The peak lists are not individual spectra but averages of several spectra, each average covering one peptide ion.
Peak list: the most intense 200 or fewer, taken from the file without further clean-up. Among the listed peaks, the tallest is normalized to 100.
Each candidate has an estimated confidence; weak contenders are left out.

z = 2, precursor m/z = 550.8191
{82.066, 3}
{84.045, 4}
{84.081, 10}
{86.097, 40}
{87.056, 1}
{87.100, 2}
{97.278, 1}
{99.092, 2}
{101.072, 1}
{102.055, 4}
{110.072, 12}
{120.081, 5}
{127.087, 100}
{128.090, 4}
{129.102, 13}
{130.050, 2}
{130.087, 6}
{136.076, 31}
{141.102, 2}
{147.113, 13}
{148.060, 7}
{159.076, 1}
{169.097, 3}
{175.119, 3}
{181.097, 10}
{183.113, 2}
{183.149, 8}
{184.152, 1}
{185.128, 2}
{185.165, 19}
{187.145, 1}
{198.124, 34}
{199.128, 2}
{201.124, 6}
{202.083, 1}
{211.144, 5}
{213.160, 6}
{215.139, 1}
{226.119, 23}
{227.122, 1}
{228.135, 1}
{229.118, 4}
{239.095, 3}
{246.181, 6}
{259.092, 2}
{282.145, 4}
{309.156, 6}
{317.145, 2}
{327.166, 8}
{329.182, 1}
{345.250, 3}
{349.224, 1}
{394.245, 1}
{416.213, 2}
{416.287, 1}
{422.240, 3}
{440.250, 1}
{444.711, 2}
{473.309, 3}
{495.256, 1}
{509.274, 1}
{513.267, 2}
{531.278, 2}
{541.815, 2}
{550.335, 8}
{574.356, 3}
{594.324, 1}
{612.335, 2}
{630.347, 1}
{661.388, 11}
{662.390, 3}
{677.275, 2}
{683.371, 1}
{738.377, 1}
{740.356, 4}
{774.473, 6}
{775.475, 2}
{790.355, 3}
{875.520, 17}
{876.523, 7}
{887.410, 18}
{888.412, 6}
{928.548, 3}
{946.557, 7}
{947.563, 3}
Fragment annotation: 84.081: imm. K-NH3, 86.097: imm. L/I, 87.100: imm. L/I M+1, 127.087: a1, 128.090: a1 M+1, 129.102: y1-H2O, 130.087: y1-NH3, 147.113: y1, 159.076: int(TG), 183.113: int(LS-H2O), 187.145: int(TL-CO), 198.124: a2, 199.128: a2 M+1, 201.124: int(LS), 215.139: int(TL), 226.119: b2, 227.122: b2 M+1, 228.135: int(GAV), 246.181: y2, 309.156: b3-H2O, 317.145: int(STGA), 327.166: b3, 329.182: int(TGAV), 345.250: y3, 416.287: y4, 422.240: b4-H2O, 440.250: b4, 473.309: y5, 509.274: b5-H2O, 541.815: precursor-H2O²⁺, 574.356: y6, 661.388: y7, 662.390: y7 M+1, 738.377: b8-H2O, 774.473: y8, 775.475: y8 M+1, 875.520: y9, 876.523: y9 M+1, 928.548: y10-H2O, 946.557: y10, 947.563: y10 M+1
Peptide call: [+57.0215]-PATLSTGAVVK
Chance of being right: 0.99
Calculated monoisotopic mass: 1099.6237 Da | Protein: Elongation factor P (efp, P0A6N4) | Residues: 153-163 | Taxon: Escherichia coli

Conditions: The specimen is from Escherichia coli. Fragmentation | HCD.